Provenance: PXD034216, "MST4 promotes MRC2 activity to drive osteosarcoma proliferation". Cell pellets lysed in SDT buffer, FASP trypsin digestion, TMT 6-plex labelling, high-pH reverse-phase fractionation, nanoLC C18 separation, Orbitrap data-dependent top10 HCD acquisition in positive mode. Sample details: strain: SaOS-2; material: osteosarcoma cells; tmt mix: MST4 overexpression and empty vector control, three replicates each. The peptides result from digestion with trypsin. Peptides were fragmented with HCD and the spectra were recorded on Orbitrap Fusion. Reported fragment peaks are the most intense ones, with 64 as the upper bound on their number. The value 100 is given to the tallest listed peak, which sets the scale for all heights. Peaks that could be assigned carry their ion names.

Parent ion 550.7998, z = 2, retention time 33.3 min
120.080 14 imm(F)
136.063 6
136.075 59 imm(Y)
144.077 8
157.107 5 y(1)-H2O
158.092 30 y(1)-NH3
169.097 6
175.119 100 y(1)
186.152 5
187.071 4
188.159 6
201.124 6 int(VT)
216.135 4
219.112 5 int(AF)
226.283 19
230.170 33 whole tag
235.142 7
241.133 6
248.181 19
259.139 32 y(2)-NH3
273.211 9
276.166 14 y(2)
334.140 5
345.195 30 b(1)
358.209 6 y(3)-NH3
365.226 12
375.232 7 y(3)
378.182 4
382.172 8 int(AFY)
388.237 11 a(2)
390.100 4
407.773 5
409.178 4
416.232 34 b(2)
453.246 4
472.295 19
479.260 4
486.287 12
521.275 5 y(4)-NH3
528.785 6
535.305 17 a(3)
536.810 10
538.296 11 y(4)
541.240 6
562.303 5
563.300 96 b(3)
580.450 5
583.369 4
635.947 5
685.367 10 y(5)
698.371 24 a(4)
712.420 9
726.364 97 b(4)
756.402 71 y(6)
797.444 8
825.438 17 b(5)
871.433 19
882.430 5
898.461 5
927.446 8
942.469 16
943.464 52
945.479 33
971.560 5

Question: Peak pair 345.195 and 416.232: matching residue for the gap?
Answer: A gap of 71.037 fits alanine (A), residue mass 71.037.

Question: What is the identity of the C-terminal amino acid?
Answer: R (arginine).

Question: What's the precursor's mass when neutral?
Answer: The expression (m/z − 1.00728) × 2 evaluates to 1099.585 Da.

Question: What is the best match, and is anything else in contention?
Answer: [+229.1629]-DAFYVTR
Probability correct: 99%